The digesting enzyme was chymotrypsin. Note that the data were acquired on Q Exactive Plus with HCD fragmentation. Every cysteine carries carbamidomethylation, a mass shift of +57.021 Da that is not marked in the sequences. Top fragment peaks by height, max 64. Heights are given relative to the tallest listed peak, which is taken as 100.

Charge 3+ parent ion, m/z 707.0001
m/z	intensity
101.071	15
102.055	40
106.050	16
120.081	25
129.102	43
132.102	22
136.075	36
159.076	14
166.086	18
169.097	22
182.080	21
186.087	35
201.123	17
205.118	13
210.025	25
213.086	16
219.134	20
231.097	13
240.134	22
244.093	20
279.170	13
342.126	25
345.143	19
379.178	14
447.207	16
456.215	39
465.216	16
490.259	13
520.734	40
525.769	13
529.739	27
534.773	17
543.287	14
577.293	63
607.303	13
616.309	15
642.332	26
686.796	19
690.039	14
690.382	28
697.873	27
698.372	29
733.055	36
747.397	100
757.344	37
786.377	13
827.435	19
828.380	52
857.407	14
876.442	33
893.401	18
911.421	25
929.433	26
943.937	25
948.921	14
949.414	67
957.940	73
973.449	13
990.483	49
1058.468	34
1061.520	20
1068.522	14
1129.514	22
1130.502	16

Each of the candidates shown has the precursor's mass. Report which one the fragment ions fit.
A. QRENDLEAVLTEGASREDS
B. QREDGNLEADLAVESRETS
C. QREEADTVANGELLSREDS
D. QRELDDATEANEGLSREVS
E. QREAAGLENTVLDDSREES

D, i.e. QRELDDATEANEGLSREVS. A count of matched b and y ions gives 1 for A, 1 for B, 3 for C, 19 for D and 1 for E.

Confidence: 0.99
Marked peaks: 101.07 is a1; 102.06 is immonium E; 106.05 is y1; 186.09 is internal AN; 201.12 is internal LS; 205.12 is y2; 213.09 is internal TE-H2O; 231.10 is internal TE; 244.09 is internal NE; 379.18 is b6 2+; 456.22 is b8-H2O 2+; 465.22 is b8 2+; 490.26 is y4; 520.73 is b9-H2O 2+; 529.74 is b9 2+; 577.29 is y5; 686.80 is b12 2+; 690.38 is y6; 747.40 is y7; 757.34 is b6; 828.38 is b7; 876.44 is y8; 911.42 is b8-H2O; 929.43 is b8; 948.92 is b17-H2O 2+; 949.41 is b17-NH3 2+; 957.94 is b17 2+; 973.45 is y9-NH3; 990.48 is y9; 1058.47 is b9; 1061.52 is y10; 1129.51 is b10